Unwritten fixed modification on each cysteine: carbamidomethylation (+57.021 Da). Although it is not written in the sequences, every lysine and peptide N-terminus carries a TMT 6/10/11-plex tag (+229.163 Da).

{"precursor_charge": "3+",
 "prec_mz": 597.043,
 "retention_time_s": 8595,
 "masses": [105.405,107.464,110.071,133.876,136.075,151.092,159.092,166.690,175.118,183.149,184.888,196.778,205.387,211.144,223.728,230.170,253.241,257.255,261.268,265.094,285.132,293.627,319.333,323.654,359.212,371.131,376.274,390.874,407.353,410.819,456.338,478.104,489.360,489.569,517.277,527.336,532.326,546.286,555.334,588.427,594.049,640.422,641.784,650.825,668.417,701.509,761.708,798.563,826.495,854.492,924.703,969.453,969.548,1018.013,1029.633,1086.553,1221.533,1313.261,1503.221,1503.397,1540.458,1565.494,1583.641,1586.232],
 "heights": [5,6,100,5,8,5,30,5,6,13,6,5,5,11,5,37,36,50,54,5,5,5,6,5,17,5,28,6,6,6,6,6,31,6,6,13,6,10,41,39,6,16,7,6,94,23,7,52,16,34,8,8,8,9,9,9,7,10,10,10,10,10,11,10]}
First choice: EPVIWHPIVLK (99%)
Modifications: only the fixed ones
Theoretical neutral mass: 1788.1068 Da
Matched intensity: 57%
Cleavages seen: 9 of 10
Protein: Carboxylesterase type B domain-containing protein (MGAL_10B023110, A0A8B6DZ22)
Precursor neutral mass: 1788.107 Da
Peak labels:
ion	m/z
imm H	110.07
imm W	159.09
int. PI-CO	183.15
int. PI	211.14
intact tag	230.17
b1	359.21
y1	376.27
y2	489.36
a3	527.34
b3	555.33
y3	588.43
a4	640.42
b4	668.42
y4	701.51
y5	798.56
a5	826.50
b5	854.49

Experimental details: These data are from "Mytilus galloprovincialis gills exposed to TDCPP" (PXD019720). The sample was sourced from Mytilus galloprovincialis. Sample conditions: run type: fraction series; material: gills; mixed conditions: control, solvent control (acetone) and TDCPP 10 µg/L at 7 and 28 days; extract: high pH reversed-phase peptide fraction; fraction: fraction 7. Enzyme: trypsin. The instrument in this experiment was LTQ Orbitrap Elite.